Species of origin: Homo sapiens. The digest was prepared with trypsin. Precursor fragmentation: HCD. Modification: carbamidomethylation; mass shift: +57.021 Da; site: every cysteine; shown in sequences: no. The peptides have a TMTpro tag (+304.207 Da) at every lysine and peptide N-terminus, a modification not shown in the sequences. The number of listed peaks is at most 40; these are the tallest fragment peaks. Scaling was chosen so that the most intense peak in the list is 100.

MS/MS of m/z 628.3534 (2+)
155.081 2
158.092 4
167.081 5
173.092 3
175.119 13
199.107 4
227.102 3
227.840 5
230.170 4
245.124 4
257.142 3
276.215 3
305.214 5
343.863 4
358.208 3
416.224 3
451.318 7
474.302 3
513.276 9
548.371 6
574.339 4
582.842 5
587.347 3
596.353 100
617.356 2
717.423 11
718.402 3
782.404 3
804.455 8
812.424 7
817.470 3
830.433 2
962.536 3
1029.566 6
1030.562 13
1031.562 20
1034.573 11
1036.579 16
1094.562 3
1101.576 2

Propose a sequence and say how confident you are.
M[Oxidation]SAATVLSR - 99%

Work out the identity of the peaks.
prec-CH4SO++ 596.353
y1+ 175.119
y7+ 717.423
y8+ 804.455
tag ion 305.214
y1-NH3+ 158.092
y2-NH3+ 245.124
b5-CH4SO+ 718.402
y4+ 474.302
b6-CH4SO+ 817.470
y3-NH3+ 358.208
b5+ 782.404
b4-CH4SO+ 617.356

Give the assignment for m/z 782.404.
It is b5+ at m/z 782.404: the first 5 residues (MSAAT), charge 1+.

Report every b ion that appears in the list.
b5.

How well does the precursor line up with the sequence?
That is an error of -0.3 ppm, since the calculated m/z is 628.3536.